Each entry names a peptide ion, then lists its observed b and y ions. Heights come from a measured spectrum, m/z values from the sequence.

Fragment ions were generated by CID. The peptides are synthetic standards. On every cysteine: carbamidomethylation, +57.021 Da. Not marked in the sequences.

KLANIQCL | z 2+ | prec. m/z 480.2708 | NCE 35
242.186,90 b2
292.133,1000 y2
313.223,190 b3
414.723,190 b7++
420.191,730 y3
427.266,230 b4
533.275,270 y4
540.350,760 b5
647.318,220 y5
668.409,1000 b6
718.355,140 y6
828.440,80 b7

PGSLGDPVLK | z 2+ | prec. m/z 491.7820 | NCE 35
147.113,30 y1
155.081,70 b2
242.114,150 b3
260.197,80 y2
355.198,120 b4
412.219,30 b5
456.318,1000 y4
527.246,660 b6
571.345,60 y5
628.366,500 y6
723.367,110 b8
741.451,130 y7
828.483,220 y8
836.451,110 b9
885.504,210 y9

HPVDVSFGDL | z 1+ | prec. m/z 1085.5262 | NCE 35
334.187,25 b3
449.214,100 b4
451.219,62 y4
538.251,150 y5
548.283,188 b5
635.315,75 b6
637.319,75 y6
752.346,62 y7
782.383,250 b7
839.405,175 b8
851.415,425 y8
948.467,938 y9
954.432,1000 b9

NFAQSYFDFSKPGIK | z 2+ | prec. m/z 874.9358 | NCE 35
262.119,100 b2
317.218,40 y3
333.156,220 b3
414.271,760 y4
461.214,50 b4
519.785,40 y9++
542.366,150 y5
548.246,110 b5
601.316,20 y10++
629.398,240 y6
644.832,100 y11++
708.862,210 y12++
711.310,100 b6
744.380,1000 y13++
776.466,620 y7
801.883,10 b14++
817.914,250 y14++
858.378,100 b7
891.493,400 y8
973.405,140 b8
1038.562,1000 y9
1120.473,80 b9
1201.625,560 y10
1207.505,90 b10
1288.657,930 y11
1335.600,150 b11
1416.716,270 y12
1432.653,10 b12
1487.753,200 y13
1489.675,20 b13
1602.759,50 b14

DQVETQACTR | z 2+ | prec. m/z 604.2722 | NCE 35
244.093,591 b2
276.167,102 y2
343.161,375 b3
368.674,34 y6++
433.195,80 y7++
436.197,364 y3
472.204,375 b4
482.729,227 y8++
507.234,557 y4
546.759,205 y9++
573.251,727 b5
635.293,341 y5
701.310,227 b6
736.341,693 y6
772.347,307 b7
865.383,1000 y7
932.378,170 b8
964.452,841 y8
1033.426,80 b9

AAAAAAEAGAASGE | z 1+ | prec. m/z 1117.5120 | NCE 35
356.193,10 b5
427.230,30 b6
491.210,10 y6
556.273,90 b7
562.247,100 y7
627.310,190 b8
684.331,350 b9
691.289,50 y8
755.368,800 b10
762.326,60 y9
826.405,1000 b11
833.364,40 y10
904.401,40 y11
913.437,550 b12
970.459,200 b13
975.438,50 y12

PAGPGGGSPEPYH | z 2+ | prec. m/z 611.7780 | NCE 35
226.119,70 b3
319.140,40 y2
323.171,20 b4
380.193,90 b5
393.674,10 y7++
416.193,600 y3
437.214,120 b6
450.696,20 y9++
494.236,80 b7
499.222,470 y10++
527.733,1000 y11++
545.235,120 y4
563.252,420 y12++
581.268,230 b8
642.288,440 y5
729.320,130 y6
786.342,180 y7
807.363,570 b10
843.363,240 y8
900.385,90 y9
904.416,20 b11
997.437,310 y10
1054.459,330 y11
1067.479,400 b12
1125.496,40 y12

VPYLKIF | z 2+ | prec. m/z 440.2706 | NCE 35
166.086,30 y1
197.128,50 b2
279.170,10 y2
342.210,70 y5++
390.736,1000 y6++
407.265,20 y3
520.349,40 y4
601.371,20 b5
683.413,160 y5
714.455,40 b6
780.465,70 y6

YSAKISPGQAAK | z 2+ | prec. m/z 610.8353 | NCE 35
218.150,30 y2
251.103,20 b2
289.187,40 y3
322.140,20 b3
329.680,10 y7++
417.246,20 y4
450.235,300 b4
466.745,20 b9++
474.267,40 y5
485.788,220 y10++
502.264,40 b10++
529.304,130 y11++
537.783,20 b11++
563.319,400 b5
571.320,370 y6
650.351,140 b6
658.352,1000 y7
747.404,10 b7
771.436,810 y8
804.425,10 b8
899.531,110 y9
932.484,40 b9
970.568,60 y10
1003.521,50 b10
1057.600,20 y11
1074.558,90 b11

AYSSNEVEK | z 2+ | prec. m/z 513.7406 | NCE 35
235.108,267 b2
276.155,17 y2
322.140,67 b3
396.690,33 y7++
478.222,67 y8++
618.309,50 y5
705.341,117 y6
792.373,1000 y7
880.368,33 b8

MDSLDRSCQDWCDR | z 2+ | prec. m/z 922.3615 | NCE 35
450.177,10 y3
636.256,550 y4
641.756,310 y9++
699.270,10 y10++
718.319,30 b6
751.283,30 y5
799.328,1000 y12++
879.341,20 y6
1039.372,20 y7
1093.440,20 b9
1126.404,70 y8
1208.467,460 b10
1394.546,20 b11
1669.604,100 b13

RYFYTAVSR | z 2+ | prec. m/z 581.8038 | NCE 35
175.119,210 y1
262.151,80 y2
320.172,60 b2
361.219,50 y3
366.179,10 b5++
401.698,10 b6++
422.222,20 y7++
432.257,120 y4
451.232,10 b7++
467.240,90 b3
494.748,40 b8++
533.304,180 y5
630.303,120 b4
696.367,330 y6
731.351,160 b5
802.388,590 b6
843.436,690 y7
901.457,680 b7
988.489,500 b8
1006.499,1000 y8

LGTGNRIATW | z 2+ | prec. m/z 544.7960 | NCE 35
171.113,14 b2
205.097,714 y1
272.160,71 b3
300.167,29 b6++
306.145,843 y2
323.687,29 y5++
329.182,29 b4
377.182,157 y3
380.709,29 y6++
392.227,43 b8++
409.219,43 y7++
442.751,543 b9++
443.225,143 b5
459.743,314 y8++
488.254,171 y9++
490.266,186 y4
599.326,214 b6
646.367,71 y5
712.410,386 b7
760.410,86 y6
783.447,1000 b8
817.432,157 y7
884.495,929 b9
918.479,57 y8
975.501,57 y9